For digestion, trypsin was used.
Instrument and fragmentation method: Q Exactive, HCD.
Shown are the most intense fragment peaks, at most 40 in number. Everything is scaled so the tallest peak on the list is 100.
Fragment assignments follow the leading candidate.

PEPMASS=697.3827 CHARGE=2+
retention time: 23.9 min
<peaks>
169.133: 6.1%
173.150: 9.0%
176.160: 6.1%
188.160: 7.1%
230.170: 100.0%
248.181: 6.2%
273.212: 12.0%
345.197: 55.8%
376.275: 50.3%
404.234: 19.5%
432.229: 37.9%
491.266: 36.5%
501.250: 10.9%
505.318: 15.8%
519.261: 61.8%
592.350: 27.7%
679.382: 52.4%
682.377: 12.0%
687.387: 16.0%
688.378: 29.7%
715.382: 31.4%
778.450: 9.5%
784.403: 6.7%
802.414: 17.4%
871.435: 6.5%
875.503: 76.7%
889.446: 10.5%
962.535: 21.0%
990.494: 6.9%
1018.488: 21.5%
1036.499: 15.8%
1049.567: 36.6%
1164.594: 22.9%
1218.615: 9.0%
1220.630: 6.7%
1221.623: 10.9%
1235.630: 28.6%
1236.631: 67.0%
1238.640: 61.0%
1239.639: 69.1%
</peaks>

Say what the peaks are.
230.170 = whole tag; 345.197 = b1; 376.275 = y1; 404.234 = a2; 432.229 = b2; 491.266 = a3; 501.250 = b3-18; 505.318 = y2; 519.261 = b3; 592.350 = y3; 679.382 = y4; 687.387 = a5; 688.378 = prec-18^2; 715.382 = b5; 778.450 = y5; 784.403 = b6-18; 802.414 = b6; 871.435 = b7-18; 875.503 = y6; 889.446 = b7; 962.535 = y7; 990.494 = a8; 1018.488 = b8; 1049.567 = y8

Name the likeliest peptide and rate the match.
[+229.1629]-DSSPVSSEK[+229.1629] [0.99]

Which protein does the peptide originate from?
CD19 molecule (Cd19, F1LNH2), residues 92 to 100.

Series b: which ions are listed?
b1, b2, b3, b5, b6, b7 and b8.